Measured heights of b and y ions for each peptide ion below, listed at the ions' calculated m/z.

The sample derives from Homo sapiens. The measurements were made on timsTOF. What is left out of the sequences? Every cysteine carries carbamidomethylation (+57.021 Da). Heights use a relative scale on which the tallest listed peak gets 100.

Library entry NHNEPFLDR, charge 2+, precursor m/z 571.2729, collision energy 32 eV
- 495.195 (100) [b4]
- 890.437 (90) [y7]
- 647.351 (75) [y5]
- 252.109 (73) [b2]
- 366.152 (70) [b3]
- 852.400 (37) [b7]
- 776.394 (21) [y6]

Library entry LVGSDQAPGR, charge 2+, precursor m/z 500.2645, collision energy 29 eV
- 787.369 (100) [y8]
- 329.193 (38) [y3]
- 528.289 (35) [y5]
- 886.438 (34) [y9]
- 400.230 (29) [y4]
- 768.389 (20) [b8]
- 643.316 (15) [y6]
- 730.348 (9) [y7]
- 472.240 (8) [b5]

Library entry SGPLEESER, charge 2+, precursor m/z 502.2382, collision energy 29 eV
- 762.363 (100) [y6]
- 649.279 (70) [y5]
- 520.236 (67) [y4]
- 916.437 (42) [y8]
- 859.416 (36) [y7]
- 391.194 (10) [y3]

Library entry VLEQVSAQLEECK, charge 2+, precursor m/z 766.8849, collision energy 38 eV
- 806.371 (100) [y6]
- 569.329 (76) [b5]
- 678.313 (75) [y5]
- 342.202 (67) [b3]
- 1320.610 (64) [y11]
- 470.261 (61) [b4]
- 565.229 (49) [y4]
- 1063.509 (48) [y9]
- 1097.584 (41) [b10]
- 1191.567 (34) [y10]
- 964.440 (29) [y8]
- 877.408 (11) [y7]

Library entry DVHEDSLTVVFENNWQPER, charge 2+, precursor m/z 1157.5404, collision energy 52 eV
- 683.263 (100) [b6]
- 352.162 (95) [b3]
- 796.347 (81) [b7]
- 401.214 (78) [y3]
- 1318.617 (68) [y10]
- 596.231 (66) [b5]
- 943.438 (63) [y7]

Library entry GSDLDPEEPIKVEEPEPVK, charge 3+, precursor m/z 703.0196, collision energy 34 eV
- 527.793 (100) [y9++]
- 697.382 (80) [y12++]
- 867.943 (74) [y15++]
- 810.430 (67) [y14++]
- 569.329 (60) [y5]
- 827.415 (53) [y7]
- 769.865 (50) [b14++]
- 260.088 (47) [b3]
- 926.483 (38) [y8]
- 1167.662 (34) [y10]
- 1264.715 (7) [y11]

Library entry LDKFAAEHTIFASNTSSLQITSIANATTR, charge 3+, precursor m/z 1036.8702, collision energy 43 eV
- 716.367 (100) [b13++]
- 1088.058 (78) [b20++]
- 934.495 (68) [y9]
- 1031.516 (63) [b19++]
- 823.912 (62) [b15++]
- 833.448 (62) [y8]
- 507.256 (60) [b9++]
- 1047.579 (59) [y10]
- 882.958 (58) [y17++]
- 504.282 (54) [b4]
- 646.356 (54) [b6]
- 910.944 (53) [b17++]
- 746.416 (52) [y7]
- 633.331 (48) [y6]
- 731.897 (45) [y14++]
- 967.486 (44) [b18++]
- 575.319 (40) [b5]
- 1175.638 (40) [y11]
- 1138.582 (38) [b21++]
- 562.294 (37) [y5]
- 1182.098 (34) [b22++]
- 1267.646 (32) [y24++]
- 775.398 (30) [b7]
- 992.011 (18) [y19++]
- 1013.505 (17) [b9]
- 1126.589 (14) [b10]
- 1273.658 (8) [b11]

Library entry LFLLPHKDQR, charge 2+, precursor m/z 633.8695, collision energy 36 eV
- 780.411 (100) [y6]
- 374.244 (69) [b3]
- 418.204 (59) [y3]
- 546.299 (48) [y4]
- 303.178 (43) [y2]
- 849.535 (35) [b7]
- 683.358 (34) [y5]
- 261.160 (31) [b2]
- 964.561 (26) [b8]
- 487.328 (23) [b4]
- 893.495 (20) [y7]
- 721.440 (20) [b6]
- 1153.648 (17) [y9]
- 1006.579 (13) [y8]

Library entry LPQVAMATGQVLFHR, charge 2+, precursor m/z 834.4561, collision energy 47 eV
- 438.271 (100) [b4]
- 1159.604 (87) [y10]
- 640.349 (65) [b6]
- 312.178 (65) [y2]
- 509.308 (64) [b5]
- 1457.768 (57) [y13]
- 957.526 (54) [y8]
- 856.479 (52) [y7]
- 799.457 (50) [y6]
- 1028.564 (46) [y9]
- 459.246 (46) [y3]
- 711.386 (43) [b7]
- 1230.641 (43) [y11]
- 572.330 (37) [y4]
- 1329.710 (21) [y12]

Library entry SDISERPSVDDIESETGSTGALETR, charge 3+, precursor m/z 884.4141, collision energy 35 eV
- 657.812 (100) [b12++]
- 872.411 (89) [b8]
- 725.855 (78) [y14++]
- 646.352 (76) [y6]
- 1003.445 (76) [b19++]
- 747.400 (70) [y7]
- 518.293 (66) [y4]
- 1208.575 (65) [y12]
- 601.270 (57) [b11++]
- 830.371 (56) [b15++]
- 688.326 (52) [b6]
- 880.895 (48) [b16++]
- 891.453 (48) [y9]
- 1086.506 (48) [b10]
- 1067.475 (48) [b21++]
- 1201.533 (46) [b11]
- 496.754 (45) [y10++]
- 992.501 (42) [y10]
- 834.432 (40) [y8]
- 722.334 (39) [b13++]
- 589.330 (35) [y5]
- 765.850 (35) [b14++]
- 933.932 (35) [y18++]
- 276.167 (29) [y2]
- 952.921 (27) [b18++]
- 971.479 (18) [b9]